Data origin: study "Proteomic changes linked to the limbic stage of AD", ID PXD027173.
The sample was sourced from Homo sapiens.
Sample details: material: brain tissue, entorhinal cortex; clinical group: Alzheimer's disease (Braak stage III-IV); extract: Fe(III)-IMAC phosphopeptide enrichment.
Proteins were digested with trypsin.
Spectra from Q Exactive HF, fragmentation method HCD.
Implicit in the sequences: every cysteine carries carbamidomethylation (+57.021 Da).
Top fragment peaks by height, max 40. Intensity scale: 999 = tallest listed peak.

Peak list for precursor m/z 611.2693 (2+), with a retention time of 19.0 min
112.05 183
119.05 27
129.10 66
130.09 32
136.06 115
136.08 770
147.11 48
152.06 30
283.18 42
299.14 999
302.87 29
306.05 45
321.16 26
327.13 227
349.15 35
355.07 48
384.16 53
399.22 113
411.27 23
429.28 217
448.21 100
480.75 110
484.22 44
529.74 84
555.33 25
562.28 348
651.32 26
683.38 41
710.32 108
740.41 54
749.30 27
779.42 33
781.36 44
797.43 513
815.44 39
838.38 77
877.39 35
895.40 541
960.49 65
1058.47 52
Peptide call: YYGGAGGS[+79.9663]PGKK (0.99)
PTMs: phosphorylation on S8 | Error: +1.1 ppm | Bond coverage: 7 of 11 | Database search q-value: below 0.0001 | From protein: Brain-enriched guanylate kinase-associated protein (BEGAIN, Q9BUH8) | Residues: 448-459 | Species: Homo sapiens | Measured neutral mass: 1220.524 Da | Order not shown by the fragments: G6-S8, P9-K11
Annotation:
129.10: y1-H2O
130.09: y1-NH3
136.08: imm Y
147.11: y1
283.18: int PGK
299.14: a2
327.13: b2
349.15: int YGGA
384.16: b3
399.22: y10-H3PO4++
411.27: y4-H2O
429.28: y4
448.21: y10++
480.75: y11-H3PO4++
529.74: y11++
555.33: y6-H3PO4
562.28: p-H3PO4++
683.38: y8-H3PO4
710.32: y7
740.41: y9-H3PO4
781.36: y8
797.43: y10-H3PO4
838.38: y9
877.39: y10-H2O
895.40: y10
960.49: y11-H3PO4
1058.47: y11